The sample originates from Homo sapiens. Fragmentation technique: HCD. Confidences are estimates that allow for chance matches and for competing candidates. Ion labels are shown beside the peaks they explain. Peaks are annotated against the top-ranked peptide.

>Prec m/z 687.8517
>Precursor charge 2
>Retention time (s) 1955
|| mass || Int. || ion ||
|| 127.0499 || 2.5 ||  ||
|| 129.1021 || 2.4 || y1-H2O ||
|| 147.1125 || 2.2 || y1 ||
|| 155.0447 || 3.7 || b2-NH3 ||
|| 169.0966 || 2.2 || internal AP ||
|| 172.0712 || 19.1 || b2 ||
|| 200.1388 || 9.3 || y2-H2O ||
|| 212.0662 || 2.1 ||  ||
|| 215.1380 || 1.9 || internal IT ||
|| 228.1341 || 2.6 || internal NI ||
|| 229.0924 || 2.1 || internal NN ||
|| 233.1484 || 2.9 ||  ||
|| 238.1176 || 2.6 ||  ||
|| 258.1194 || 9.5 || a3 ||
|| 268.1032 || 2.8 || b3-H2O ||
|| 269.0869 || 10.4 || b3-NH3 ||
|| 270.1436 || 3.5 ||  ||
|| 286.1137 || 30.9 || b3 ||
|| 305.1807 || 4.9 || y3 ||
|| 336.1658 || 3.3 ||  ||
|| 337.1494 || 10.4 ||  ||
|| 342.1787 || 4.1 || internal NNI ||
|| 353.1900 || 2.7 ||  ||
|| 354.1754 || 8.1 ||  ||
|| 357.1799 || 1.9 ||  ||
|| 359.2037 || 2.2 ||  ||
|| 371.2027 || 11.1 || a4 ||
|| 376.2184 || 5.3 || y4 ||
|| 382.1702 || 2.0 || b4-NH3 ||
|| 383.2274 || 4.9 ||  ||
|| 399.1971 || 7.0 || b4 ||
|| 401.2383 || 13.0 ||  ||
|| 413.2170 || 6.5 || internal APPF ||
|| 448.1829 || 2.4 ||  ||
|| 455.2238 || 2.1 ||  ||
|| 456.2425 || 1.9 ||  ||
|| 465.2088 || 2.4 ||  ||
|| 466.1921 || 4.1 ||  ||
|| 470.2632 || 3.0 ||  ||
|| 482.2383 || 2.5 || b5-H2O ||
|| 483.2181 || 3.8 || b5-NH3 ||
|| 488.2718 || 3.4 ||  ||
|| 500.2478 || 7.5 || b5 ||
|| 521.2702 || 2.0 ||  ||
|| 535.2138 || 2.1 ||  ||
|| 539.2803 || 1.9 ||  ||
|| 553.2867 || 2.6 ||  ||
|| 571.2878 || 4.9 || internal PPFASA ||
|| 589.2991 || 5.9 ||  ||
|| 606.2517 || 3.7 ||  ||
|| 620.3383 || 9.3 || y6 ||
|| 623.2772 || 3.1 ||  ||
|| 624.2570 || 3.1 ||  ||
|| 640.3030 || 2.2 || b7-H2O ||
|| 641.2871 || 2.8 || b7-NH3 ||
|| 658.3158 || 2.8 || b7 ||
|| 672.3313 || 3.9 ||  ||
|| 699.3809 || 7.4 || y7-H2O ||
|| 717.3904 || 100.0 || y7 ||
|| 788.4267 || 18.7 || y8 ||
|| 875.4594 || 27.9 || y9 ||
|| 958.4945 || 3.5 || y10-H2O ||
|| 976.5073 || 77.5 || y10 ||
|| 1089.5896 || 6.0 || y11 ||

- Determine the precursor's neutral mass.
  Mass (neutral) 1373.689 Da, computed as (m/z − 1.00728) × 2.

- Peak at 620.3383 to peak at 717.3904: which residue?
  The two peaks differ by 97.0521; this matches proline (P), residue mass 97.0528.

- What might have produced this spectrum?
  GNNITSAPPFASAK (confidence 99%)

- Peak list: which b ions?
  b2, b3, b4, b5 and b7.

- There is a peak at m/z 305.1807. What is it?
  It is y3 at m/z 305.1807: the last 3 residues (SAK), charge 1+.

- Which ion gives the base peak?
  Identity of m/z 717.3904: y7 - the last 7 residues (PPFASAK), charge 1+.

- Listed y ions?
  y1, y3, y4, y6, y7, y8, y9, y10 and y11.